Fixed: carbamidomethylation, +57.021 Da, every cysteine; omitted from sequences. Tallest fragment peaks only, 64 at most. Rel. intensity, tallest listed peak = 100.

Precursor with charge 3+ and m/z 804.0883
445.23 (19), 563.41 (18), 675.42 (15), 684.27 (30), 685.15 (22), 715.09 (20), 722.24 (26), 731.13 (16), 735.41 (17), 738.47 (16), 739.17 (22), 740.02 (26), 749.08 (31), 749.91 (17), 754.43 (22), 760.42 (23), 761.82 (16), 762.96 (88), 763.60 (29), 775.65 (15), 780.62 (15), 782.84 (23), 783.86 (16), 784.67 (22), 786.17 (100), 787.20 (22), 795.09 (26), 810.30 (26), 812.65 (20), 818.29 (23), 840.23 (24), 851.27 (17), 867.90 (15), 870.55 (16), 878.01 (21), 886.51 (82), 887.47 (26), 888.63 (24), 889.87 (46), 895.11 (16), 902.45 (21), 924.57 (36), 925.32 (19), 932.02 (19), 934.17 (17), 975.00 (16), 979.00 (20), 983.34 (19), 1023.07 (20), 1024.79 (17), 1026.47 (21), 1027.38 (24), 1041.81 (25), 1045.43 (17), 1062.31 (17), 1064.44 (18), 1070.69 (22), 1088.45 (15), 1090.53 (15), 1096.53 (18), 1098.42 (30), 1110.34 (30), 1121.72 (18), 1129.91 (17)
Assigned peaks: 563.41: y5; 886.51: y8 +PLI; 1090.53: y10 +GF; 740.02: y13(2+) +LQM(+15.99); 889.87: y15(2+) +WI; 1045.43: b8; 762.96: b12(2+); 867.90: b14(2+) +PL; 924.57: b15(2+) +I; 975.00: b16(2+) +T; 1024.79: b17(2+) +V; 887.47: y8 13C
Best match: TIM(+15.99)DRWILQM(+15.99)GFPLITVDTK [very high, 99%]
Modifications: oxidation on M3 and oxidation on M10
Calculated mass: 2409.2436 Da
Error: -0.2 ppm
Intensity explained: 26%
Measured neutral mass: 2409.243 Da
Stretches of unproven order: T1-R5, W6-I7, Q9-M10, G11-F12, P13-L14, D18-K20

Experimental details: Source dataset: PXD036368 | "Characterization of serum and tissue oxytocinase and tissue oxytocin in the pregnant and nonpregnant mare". Organism of origin: Equus caballus. The digest was prepared with trypsin. Spectra from Orbitrap Fusion. Fragments were measured at unit resolution, so match them within 0.5 m/z.